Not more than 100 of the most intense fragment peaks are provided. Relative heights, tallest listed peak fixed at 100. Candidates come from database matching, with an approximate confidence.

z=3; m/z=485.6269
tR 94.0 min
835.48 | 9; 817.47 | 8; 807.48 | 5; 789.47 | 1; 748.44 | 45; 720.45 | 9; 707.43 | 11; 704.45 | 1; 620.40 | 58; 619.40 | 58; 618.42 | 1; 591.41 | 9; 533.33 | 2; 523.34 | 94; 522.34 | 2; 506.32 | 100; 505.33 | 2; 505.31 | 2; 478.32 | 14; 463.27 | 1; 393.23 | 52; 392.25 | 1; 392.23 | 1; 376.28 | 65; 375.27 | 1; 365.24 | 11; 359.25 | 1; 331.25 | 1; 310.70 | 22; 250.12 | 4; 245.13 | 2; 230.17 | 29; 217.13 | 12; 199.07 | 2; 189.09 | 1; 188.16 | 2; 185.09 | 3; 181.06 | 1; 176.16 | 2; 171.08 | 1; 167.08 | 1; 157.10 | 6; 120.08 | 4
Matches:
#1 [TMT6plex]-YLIESPFK[TMT6plex] (0.99)
Monoisotopic mass: 1453.8586 Da
Error: +0.2 ppm
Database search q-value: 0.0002
Neutral mass: 1453.859 Da
Residues the ladder does not order: none
Matched peaks:
imm(F): 120.08
internal-SP-CO: 157.10
internal-SP-H2O: 167.08
internal-SP: 185.09
internal-PF-CO: 217.13
intact tag: 230.17
internal-PF: 245.13
y3++: 310.70
y1-NH3+: 359.25
a1+: 365.24
y1+: 376.28
b1+: 393.23
a2+: 478.32
y2-H2O+: 505.33
b2+: 506.32
y2+: 523.34
a3+: 591.41
b3+: 619.40
y3+: 620.40
y4+: 707.43
a4+: 720.45
b4+: 748.44
a5+: 807.48
b5-H2O+: 817.47
b5+: 835.48

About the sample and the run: The sample was sourced from Drosophila melanogaster. Enzyme used for proteolysis: trypsin. MS instrument: Orbitrap Fusion | fragmentation: HCD.